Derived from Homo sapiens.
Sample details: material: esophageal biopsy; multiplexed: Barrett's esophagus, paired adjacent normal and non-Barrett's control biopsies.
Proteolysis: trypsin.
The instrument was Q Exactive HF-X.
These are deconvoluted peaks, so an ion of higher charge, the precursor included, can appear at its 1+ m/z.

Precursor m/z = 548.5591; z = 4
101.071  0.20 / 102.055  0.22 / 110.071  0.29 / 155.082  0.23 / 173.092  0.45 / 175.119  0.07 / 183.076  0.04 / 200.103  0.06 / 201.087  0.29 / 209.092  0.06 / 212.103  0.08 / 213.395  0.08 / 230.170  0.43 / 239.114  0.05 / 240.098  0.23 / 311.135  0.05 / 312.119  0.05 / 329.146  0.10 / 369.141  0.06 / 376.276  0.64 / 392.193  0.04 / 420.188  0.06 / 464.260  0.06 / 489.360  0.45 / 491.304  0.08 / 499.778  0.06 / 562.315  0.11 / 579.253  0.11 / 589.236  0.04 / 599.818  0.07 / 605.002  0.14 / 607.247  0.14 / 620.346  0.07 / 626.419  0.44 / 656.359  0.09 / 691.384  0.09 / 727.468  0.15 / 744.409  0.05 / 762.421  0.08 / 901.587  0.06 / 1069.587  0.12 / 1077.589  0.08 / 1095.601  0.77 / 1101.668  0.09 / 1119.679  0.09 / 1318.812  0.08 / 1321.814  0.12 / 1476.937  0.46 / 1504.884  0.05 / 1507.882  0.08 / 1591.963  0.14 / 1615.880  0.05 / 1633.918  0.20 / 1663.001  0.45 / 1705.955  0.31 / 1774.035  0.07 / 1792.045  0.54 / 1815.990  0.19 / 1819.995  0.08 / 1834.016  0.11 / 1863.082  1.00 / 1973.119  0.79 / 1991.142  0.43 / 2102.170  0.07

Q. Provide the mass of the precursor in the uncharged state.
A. 2190.207 Da, obtained as 4 × (m/z − 1.00728).

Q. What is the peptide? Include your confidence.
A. AEQAEADK[TMT6plex]K[TMT6plex]AAEDK[TMT6plex] (99%)

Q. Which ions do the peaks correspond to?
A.
mz,ion
101.071,imm(Q)
102.055,imm(E)
173.092,a2
183.076,b2-H2O
200.103,QA internal
201.087,b2
230.170,intact tag
311.135,b3-H2O
312.119,b3-NH3
329.146,b3
376.276,y1
491.304,y2
620.346,y3
691.384,y4
744.409,y5-H2O
762.421,y5
901.587,ADK[TMT6plex]K[TMT6plex] internal
1101.668,y6-H2O
1119.679,y6
1476.937,y7
1591.963,y8
1663.001,y9
1774.035,y10-H2O
1792.045,y10
1863.082,y11
1973.119,y12-H2O
1991.142,y12
2102.170,y13-H2O

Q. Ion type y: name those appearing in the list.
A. y1, y2, y3, y4, y5, y6, y7, y8, y9, y10, y11 and y12.

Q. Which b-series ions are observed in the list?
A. b2 and b3.